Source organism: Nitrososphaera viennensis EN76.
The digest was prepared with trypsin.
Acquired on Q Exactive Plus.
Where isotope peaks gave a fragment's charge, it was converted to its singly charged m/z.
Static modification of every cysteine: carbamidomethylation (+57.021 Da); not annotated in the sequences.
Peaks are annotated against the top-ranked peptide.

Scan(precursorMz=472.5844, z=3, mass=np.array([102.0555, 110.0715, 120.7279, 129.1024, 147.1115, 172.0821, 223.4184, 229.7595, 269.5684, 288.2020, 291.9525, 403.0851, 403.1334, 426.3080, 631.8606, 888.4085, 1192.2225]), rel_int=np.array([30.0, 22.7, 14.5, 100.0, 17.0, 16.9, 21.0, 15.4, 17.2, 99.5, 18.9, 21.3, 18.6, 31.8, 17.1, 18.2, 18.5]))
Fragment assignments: y2 +IR at 288.2020 | b4 at 426.3080 | imm. E at 102.0555
Peptide: KAIIVDDEEDIR
Posterior probability: 60%
Neutral mass: 1414.731 Da